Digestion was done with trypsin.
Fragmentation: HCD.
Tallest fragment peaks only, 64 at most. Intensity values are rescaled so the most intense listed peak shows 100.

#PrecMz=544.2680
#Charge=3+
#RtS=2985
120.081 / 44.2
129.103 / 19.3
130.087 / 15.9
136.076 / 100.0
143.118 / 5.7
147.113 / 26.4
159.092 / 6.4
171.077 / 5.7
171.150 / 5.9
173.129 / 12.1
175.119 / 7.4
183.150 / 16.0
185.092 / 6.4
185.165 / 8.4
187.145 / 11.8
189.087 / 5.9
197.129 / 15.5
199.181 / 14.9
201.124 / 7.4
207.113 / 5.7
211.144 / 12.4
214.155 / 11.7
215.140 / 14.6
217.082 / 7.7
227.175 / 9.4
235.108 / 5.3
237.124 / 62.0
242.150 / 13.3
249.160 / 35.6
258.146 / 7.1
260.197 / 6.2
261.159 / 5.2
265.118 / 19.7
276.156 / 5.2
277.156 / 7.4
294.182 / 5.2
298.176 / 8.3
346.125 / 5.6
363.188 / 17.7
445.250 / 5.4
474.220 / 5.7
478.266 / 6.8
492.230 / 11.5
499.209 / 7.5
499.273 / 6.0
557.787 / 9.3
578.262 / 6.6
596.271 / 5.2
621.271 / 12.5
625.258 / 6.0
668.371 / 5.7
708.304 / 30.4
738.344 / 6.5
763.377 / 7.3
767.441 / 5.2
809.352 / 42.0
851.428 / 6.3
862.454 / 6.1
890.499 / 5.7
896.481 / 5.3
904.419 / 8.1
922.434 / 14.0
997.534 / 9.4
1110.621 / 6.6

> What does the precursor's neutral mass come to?
Take the m/z, subtract 1.00728, multiply what remains by 3, and you get 1629.782 Da.

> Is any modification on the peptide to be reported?
The answer is no.

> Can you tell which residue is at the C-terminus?
Lysine, K.

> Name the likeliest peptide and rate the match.
#1 TYFSPLLTSEESEK (99%)

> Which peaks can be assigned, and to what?
F immonium = 120.081; y1-H2O = 129.103; y1-NH3 = 130.087; Y immonium = 136.076; y1 = 147.113; internal-TS-H2O = 171.077; internal-PL-CO = 183.150; internal-SP = 185.092; internal-LT-CO = 187.145; internal-TS = 189.087; internal-LT-H2O = 197.129; internal-LL-CO = 199.181; internal-FS-CO = 207.113; internal-PL = 211.144; internal-LT = 215.140; internal-SE = 217.082; internal-LL = 227.175; internal-FS = 235.108; a2 = 237.124; y2-H2O = 258.146; b2 = 265.118; y2 = 276.156; internal-SPL = 298.176; internal-SEE = 346.125; y3 = 363.188; y4-H2O = 474.220; y4 = 492.230; y10-H2O(2+) = 557.787; b5-H2O = 578.262; b5 = 596.271; y5 = 621.271; y6 = 708.304; y7 = 809.352; y8-H2O = 904.419; y8 = 922.434
Likely also present: YLQLLTEEHQIIK/3 at m/z 543.31, with y2 = 260.197; b2 = 277.156; y6 = 767.441; y7 = 896.481; y8 = 997.534; y9 = 1110.621